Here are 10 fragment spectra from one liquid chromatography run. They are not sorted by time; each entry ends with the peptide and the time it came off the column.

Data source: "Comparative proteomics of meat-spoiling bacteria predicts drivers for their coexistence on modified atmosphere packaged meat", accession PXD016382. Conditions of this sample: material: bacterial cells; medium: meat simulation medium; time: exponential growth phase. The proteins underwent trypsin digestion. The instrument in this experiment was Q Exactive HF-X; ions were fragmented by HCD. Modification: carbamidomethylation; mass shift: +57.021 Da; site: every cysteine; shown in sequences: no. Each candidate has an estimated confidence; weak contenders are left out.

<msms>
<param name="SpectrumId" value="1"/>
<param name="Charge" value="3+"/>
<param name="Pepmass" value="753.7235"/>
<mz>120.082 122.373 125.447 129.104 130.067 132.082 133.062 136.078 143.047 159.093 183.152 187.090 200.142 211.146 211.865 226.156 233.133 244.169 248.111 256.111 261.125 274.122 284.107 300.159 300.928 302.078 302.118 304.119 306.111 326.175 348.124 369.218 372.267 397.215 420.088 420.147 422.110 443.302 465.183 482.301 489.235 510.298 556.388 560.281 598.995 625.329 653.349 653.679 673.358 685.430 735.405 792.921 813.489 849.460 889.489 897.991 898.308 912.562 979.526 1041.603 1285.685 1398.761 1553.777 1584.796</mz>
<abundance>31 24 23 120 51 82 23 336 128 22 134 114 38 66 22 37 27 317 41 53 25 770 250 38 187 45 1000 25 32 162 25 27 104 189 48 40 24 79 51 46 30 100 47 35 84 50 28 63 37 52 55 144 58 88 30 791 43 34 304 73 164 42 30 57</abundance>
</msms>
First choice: DWYPLDAIDEEVQELAKPK
Estimated confidence: 0.99
Could also be: nothing close
Labelled peaks: 244.169 -> y2+, 372.267 -> y3+, 443.302 -> y4+, 556.388 -> y5+, 685.430 -> y6+, 813.489 -> y7+, 912.562 -> y8+, 1041.603 -> y9+, 1285.685 -> y11+, 1398.761 -> y12+, 735.405 -> y13++, 792.921 -> y14++, 849.460 -> y15++, 897.991 -> y16++, 598.995 -> y16+++, 979.526 -> y17++, 653.349 -> y17+++, 302.118 -> b2+, 465.183 -> b3+, 129.104 -> y1-H2O+, 226.156 -> y2-H2O+, 889.489 -> y16-NH3++, 284.107 -> b2-H2O+, 274.122 -> a2+, 183.152 -> int PL-CO, 200.142 -> int AK, 211.146 -> int PL, 233.133 -> int YP-CO, 261.125 -> int YP, 300.159 -> int LDA, 326.175 -> int PLD, 397.215 -> int PLDA, 510.298 -> int PLDAI, 625.329 -> int PLDAID, 136.078 -> imm. Y, 159.093 -> imm. W, 653.679 -> y17+++ M+1
Eluted at 69.1 min

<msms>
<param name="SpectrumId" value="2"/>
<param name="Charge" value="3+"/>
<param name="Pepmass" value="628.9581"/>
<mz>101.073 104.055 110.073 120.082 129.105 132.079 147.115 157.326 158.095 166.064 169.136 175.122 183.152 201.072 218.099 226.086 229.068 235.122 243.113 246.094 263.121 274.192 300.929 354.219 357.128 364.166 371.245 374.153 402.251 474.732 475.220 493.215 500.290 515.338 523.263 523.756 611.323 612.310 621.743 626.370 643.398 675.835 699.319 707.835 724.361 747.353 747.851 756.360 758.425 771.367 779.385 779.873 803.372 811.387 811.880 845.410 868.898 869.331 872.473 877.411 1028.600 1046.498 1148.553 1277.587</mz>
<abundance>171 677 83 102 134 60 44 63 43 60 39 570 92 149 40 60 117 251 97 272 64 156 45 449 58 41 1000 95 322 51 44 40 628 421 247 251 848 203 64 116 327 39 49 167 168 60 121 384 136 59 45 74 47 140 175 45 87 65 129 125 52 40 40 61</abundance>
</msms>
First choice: MNQPHEEM[Oxidation]NDQLQVR
Estimated confidence: 0.99
Could also be: nothing close
Labelled peaks: 175.122 -> y1+, 274.192 -> y2+, 402.251 -> y3+, 515.338 -> y4+, 643.398 -> y5+, 758.425 -> y6+, 872.473 -> y7+, 1148.553 -> y9+, 1277.587 -> y10+, 707.835 -> y11++, 756.360 -> y12++, 877.411 -> y14++, 246.094 -> b2+, 374.153 -> b3+, 621.743 -> b10++, 158.095 -> y1-NH3+, 626.370 -> y5-NH3+, 675.835 -> y11-CH4SO++, 699.319 -> y11-NH3++, 724.361 -> y12-CH4SO++, 747.353 -> y12-H2O++, 747.851 -> y12-NH3++, 811.387 -> y13-H2O++, 811.880 -> y13-NH3++, 845.410 -> y14-CH4SO++, 868.898 -> y14-NH3++, 229.068 -> b2-NH3+, 357.128 -> b3-NH3+, 218.099 -> a2+, 235.122 -> int PH, 243.113 -> int NQ, 364.166 -> int PHE, 101.073 -> imm. Q, 104.055 -> imm. M, 110.073 -> imm. H
Eluted at 30.8 min

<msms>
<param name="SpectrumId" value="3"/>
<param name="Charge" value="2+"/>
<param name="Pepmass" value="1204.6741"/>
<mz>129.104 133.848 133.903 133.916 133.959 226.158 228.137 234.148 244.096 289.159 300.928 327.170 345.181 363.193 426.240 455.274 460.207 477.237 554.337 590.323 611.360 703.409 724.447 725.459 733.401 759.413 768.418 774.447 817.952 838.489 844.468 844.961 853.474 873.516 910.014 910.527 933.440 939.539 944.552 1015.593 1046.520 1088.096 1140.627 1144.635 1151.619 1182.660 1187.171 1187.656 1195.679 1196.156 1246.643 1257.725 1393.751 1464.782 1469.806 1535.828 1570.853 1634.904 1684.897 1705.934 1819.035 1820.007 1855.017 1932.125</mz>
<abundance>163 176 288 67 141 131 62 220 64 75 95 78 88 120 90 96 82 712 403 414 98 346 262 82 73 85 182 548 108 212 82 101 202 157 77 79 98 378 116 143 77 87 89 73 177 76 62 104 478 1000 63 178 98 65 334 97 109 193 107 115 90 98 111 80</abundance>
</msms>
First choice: KPTQVGLNTPDLEAAVALINESK
Estimated confidence: 0.99
Could also be: nothing close
Labelled peaks: 234.148 -> y2+, 363.193 -> y3+, 477.237 -> y4+, 590.323 -> y5+, 703.409 -> y6+, 774.447 -> y7+, 873.516 -> y8+, 944.552 -> y9+, 1015.593 -> y10+, 1144.635 -> y11+, 1257.725 -> y12+, 1469.806 -> y14+, 1570.853 -> y15+, 1684.897 -> y16+, 1855.017 -> y18+, 1140.627 -> y22++, 226.158 -> b2+, 554.337 -> b5+, 611.360 -> b6+, 724.447 -> b7+, 838.489 -> b8+, 939.539 -> b9+, 1151.619 -> b11+, 1393.751 -> b13+, 1464.782 -> b14+, 1535.828 -> b15+, 768.418 -> b15++, 1634.904 -> b16+, 817.952 -> b16++, 1705.934 -> b17+, 853.474 -> b17++, 1819.035 -> b18+, 910.014 -> b18++, 1088.096 -> b21++, 129.104 -> y1-H2O+, 345.181 -> y3-H2O+, 460.207 -> y4-NH3+, 759.413 -> b15-H2O++, 844.468 -> b17-H2O++, 844.961 -> b17-NH3++, 1196.156 -> parent-NH3++, 228.137 -> int QV, 244.096 -> int NE, 327.170 -> int PTQ, 426.240 -> int PTQV
Eluted at 59.2 min

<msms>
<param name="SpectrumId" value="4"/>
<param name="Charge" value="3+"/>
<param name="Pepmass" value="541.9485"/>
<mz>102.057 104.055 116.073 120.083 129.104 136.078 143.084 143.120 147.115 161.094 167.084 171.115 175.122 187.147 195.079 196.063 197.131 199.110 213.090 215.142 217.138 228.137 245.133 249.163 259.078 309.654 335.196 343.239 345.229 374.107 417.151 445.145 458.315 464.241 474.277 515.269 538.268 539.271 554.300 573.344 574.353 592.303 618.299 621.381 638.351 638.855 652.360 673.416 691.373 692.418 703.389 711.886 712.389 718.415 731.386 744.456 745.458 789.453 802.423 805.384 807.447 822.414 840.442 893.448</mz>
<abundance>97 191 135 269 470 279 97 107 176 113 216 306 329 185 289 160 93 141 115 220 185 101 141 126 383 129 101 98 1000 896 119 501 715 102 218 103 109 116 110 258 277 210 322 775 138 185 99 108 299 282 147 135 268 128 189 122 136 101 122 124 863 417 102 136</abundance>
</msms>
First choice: NKLDM[Oxidation]LAMVQETSK
Estimated confidence: 0.98
Could also be: nothing close
Labelled peaks: 147.115 -> y1+, 335.196 -> y3+, 464.241 -> y4+, 592.303 -> y5+, 691.373 -> y6+, 822.414 -> y7+, 893.448 -> y8+, 618.299 -> b5+, 309.654 -> b5++, 731.386 -> b6+, 802.423 -> b7+, 129.104 -> y1-H2O+, 805.384 -> y7-NH3+, 554.300 -> b5-CH4SO+, 703.389 -> a6+, 102.057 -> imm. E, 104.055 -> imm. M
Looks chimeric with: EM[Oxidation]DAYIGLR, charge 2, m/z 542.27; its peaks: 175.122 -> y1+, 345.229 -> y3+, 458.315 -> y4+, 621.381 -> y5+, 692.418 -> y6+, 807.447 -> y7+
Eluted at 40.7 min

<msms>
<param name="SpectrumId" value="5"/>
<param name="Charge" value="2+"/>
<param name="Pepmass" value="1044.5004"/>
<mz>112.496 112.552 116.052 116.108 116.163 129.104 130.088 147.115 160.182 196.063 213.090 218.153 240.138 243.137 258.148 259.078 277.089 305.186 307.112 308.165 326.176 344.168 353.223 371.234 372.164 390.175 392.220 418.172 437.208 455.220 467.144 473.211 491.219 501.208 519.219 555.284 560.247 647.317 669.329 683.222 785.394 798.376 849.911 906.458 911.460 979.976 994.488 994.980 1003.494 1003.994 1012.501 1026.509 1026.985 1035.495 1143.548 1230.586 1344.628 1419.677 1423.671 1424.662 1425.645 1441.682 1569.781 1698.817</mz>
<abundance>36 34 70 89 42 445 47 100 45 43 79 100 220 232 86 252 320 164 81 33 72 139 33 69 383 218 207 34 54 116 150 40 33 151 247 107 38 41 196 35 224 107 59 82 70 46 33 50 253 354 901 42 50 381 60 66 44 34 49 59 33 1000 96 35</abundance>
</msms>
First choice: EM[Oxidation]LEKPNSMTLENYSSAK
Estimated confidence: 0.99
Could also be: nothing close
Labelled peaks: 147.115 -> y1+, 218.153 -> y2+, 305.186 -> y3+, 392.220 -> y4+, 555.284 -> y5+, 669.329 -> y6+, 798.376 -> y7+, 911.460 -> y8+, 1012.501 -> y9+, 1143.548 -> y10+, 1230.586 -> y11+, 1344.628 -> y12+, 1441.682 -> y13+, 1569.781 -> y14+, 785.394 -> y14++, 1698.817 -> y15+, 849.911 -> y15++, 906.458 -> y16++, 979.976 -> y17++, 277.089 -> b2+, 390.175 -> b3+, 519.219 -> b4+, 647.317 -> b5+, 1419.677 -> b12+, 129.104 -> y1-H2O+, 130.088 -> y1-NH3+, 1423.671 -> y13-H2O+, 1424.662 -> y13-NH3+, 213.090 -> b2-CH4SO+, 259.078 -> b2-H2O+, 326.176 -> b3-CH4SO+, 372.164 -> b3-H2O+, 455.220 -> b4-CH4SO+, 501.208 -> b4-H2O+, 1035.495 -> parent-H2O++, 240.138 -> int EK-H2O, 243.137 -> int LE, 258.148 -> int EK, 353.223 -> int LEK-H2O, 371.234 -> int LEK
Eluted at 39.2 min

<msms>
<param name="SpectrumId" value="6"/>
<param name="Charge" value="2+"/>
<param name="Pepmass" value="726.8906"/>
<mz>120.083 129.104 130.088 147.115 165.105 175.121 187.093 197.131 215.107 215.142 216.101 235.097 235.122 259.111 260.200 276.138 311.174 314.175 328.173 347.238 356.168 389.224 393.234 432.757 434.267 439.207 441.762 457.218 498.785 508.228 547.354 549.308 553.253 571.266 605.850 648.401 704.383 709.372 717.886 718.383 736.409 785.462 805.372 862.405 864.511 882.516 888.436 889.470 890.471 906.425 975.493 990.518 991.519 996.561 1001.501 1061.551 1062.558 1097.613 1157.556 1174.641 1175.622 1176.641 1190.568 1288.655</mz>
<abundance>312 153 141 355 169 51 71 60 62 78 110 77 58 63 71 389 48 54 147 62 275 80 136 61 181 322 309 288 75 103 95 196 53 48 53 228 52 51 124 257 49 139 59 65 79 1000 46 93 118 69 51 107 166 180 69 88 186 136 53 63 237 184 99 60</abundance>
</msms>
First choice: [Gln->pyro-Glu]-QMITNPHTISSIK
Estimated confidence: 0.99
Could also be: nothing close
Labelled peaks: 147.115 -> y1+, 260.200 -> y2+, 434.267 -> y4+, 547.354 -> y5+, 648.401 -> y6+, 785.462 -> y7+, 393.234 -> y7++, 882.516 -> y8+, 441.762 -> y8++, 996.561 -> y9+, 498.785 -> y9++, 1097.613 -> y10+, 549.308 -> y10++, 605.850 -> y11++, 356.168 -> b3+, 457.218 -> b4+, 571.266 -> b5+, 805.372 -> b7+, 906.425 -> b8+, 129.104 -> y1-H2O+, 130.088 -> y1-NH3+, 864.511 -> y8-H2O+, 432.757 -> y8-H2O++, 439.207 -> b4-H2O+, 553.253 -> b5-H2O+, 1001.501 -> b9-H2O+, 1288.655 -> b12-H2O+, 328.173 -> a3+, 717.886 -> parent-H2O++, 718.383 -> parent-NH3++, 197.131 -> int IT-H2O, 215.142 -> int IT, 216.101 -> int TN, 235.122 -> int PH
Eluted at 44.6 min

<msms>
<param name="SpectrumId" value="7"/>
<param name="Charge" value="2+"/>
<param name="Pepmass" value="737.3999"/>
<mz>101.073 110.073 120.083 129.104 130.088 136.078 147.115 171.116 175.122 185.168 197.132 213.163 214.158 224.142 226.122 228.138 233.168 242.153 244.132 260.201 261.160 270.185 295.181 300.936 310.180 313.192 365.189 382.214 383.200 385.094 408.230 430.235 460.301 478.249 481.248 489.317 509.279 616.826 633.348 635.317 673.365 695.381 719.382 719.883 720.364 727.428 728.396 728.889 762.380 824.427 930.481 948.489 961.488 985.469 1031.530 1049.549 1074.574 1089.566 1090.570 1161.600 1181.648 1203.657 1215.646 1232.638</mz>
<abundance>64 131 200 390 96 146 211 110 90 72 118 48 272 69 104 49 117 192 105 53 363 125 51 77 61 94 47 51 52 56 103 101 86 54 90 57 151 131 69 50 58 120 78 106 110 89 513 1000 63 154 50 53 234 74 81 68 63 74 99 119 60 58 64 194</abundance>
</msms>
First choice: QLASLHESVTFNK
Estimated confidence: 0.99
Could also be: nothing close
Labelled peaks: 147.115 -> y1+, 261.160 -> y2+, 408.230 -> y3+, 509.279 -> y4+, 695.381 -> y6+, 824.427 -> y7+, 961.488 -> y8+, 481.248 -> y8++, 1074.574 -> y9+, 1161.600 -> y10+, 1232.638 -> y11+, 616.826 -> y11++, 673.365 -> y12++, 242.153 -> b2+, 313.192 -> b3+, 129.104 -> y1-H2O+, 130.088 -> y1-NH3+, 244.132 -> y2-NH3+, 224.142 -> b2-H2O+, 295.181 -> b3-H2O+, 382.214 -> b4-H2O+, 383.200 -> b4-NH3+, 633.348 -> b6-NH3+, 948.489 -> b9-NH3+, 1049.549 -> b10-NH3+, 101.073 -> a1+, 214.158 -> a2+, 728.396 -> parent-H2O++, 728.889 -> parent-NH3++, 110.073 -> imm. H, 120.083 -> imm. F
Eluted at 39.9 min

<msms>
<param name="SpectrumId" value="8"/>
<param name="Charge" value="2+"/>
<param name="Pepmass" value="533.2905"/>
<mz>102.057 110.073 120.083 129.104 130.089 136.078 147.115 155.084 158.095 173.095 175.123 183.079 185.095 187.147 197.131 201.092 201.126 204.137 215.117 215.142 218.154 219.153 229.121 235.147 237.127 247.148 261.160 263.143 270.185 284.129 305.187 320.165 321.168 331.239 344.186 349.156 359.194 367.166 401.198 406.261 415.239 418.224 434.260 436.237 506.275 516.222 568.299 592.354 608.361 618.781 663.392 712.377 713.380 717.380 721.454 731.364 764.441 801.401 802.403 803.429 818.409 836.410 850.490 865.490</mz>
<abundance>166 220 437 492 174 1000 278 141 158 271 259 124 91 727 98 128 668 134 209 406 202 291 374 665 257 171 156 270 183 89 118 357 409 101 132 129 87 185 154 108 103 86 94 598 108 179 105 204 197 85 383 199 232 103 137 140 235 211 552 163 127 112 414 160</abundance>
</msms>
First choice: EATTANFLAK
Estimated confidence: 0.99
Could also be: nothing close
Labelled peaks: 147.115 -> y1+, 218.154 -> y2+, 331.239 -> y3+, 592.354 -> y5+, 663.392 -> y6+, 764.441 -> y7+, 865.490 -> y8+, 201.092 -> b2+, 129.104 -> y1-H2O+, 130.089 -> y1-NH3+, 201.126 -> y2-NH3+, 183.079 -> b2-H2O+, 284.129 -> b3-H2O+, 102.057 -> a1+, 173.095 -> a2+, 120.083 -> imm. F
Eluted at 39.4 min

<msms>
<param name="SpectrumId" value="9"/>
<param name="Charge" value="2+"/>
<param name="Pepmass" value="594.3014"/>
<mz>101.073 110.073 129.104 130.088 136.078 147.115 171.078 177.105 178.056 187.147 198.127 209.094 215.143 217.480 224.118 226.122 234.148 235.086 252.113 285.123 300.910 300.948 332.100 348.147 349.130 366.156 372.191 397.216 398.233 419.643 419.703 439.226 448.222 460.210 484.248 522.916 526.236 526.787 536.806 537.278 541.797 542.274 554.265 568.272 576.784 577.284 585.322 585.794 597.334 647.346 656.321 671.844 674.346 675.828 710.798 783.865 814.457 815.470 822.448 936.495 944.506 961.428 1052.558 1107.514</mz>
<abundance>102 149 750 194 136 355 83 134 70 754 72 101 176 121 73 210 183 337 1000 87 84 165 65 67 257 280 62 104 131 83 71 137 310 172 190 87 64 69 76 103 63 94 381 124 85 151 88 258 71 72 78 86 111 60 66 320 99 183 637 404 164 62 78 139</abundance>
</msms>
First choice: NHNPQISYSK
Estimated confidence: 0.99
Could also be: nothing close
Labelled peaks: 147.115 -> y1+, 234.148 -> y2+, 397.216 -> y3+, 484.248 -> y4+, 597.334 -> y5+, 822.448 -> y7+, 936.495 -> y8+, 537.278 -> y9++, 252.113 -> b2+, 366.156 -> b3+, 129.104 -> y1-H2O+, 130.088 -> y1-NH3+, 235.086 -> b2-NH3+, 348.147 -> b3-H2O+, 349.130 -> b3-NH3+, 224.118 -> a2+, 585.794 -> parent-NH3++, 101.073 -> imm. Q, 110.073 -> imm. H, 136.078 -> imm. Y
Eluted at 25.6 min

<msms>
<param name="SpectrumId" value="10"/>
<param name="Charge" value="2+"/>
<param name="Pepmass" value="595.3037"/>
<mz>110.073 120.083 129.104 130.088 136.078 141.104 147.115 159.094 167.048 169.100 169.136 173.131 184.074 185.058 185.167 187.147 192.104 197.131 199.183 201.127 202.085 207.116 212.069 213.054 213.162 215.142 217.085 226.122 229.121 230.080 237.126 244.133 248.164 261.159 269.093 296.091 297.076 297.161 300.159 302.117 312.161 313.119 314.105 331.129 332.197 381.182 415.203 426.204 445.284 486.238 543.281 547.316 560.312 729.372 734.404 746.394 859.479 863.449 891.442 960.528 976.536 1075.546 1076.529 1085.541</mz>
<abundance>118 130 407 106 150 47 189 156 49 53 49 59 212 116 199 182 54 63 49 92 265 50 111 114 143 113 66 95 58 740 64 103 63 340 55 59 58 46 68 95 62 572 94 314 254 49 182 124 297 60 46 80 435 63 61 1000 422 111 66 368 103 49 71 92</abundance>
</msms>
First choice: NDTLWDLANK
Estimated confidence: 0.99
Could also be: nothing close
Labelled peaks: 147.115 -> y1+, 261.159 -> y2+, 332.197 -> y3+, 445.284 -> y4+, 560.312 -> y5+, 746.394 -> y6+, 859.479 -> y7+, 960.528 -> y8+, 230.080 -> b2+, 331.129 -> b3+, 129.104 -> y1-H2O+, 130.088 -> y1-NH3+, 244.133 -> y2-NH3+, 543.281 -> y5-NH3+, 729.372 -> y6-NH3+, 212.069 -> b2-H2O+, 213.054 -> b2-NH3+, 313.119 -> b3-H2O+, 314.105 -> b3-NH3+, 426.204 -> b4-H2O+, 202.085 -> a2+, 187.147 -> int TL-CO, 197.131 -> int TL-H2O, 201.127 -> int DL-CO, 215.142 -> int TL, 217.085 -> int DT, 229.121 -> int DL, 300.159 -> int DLA, 302.117 -> int WD, 415.203 -> int LWD, 159.094 -> imm. W
Eluted at 50.8 min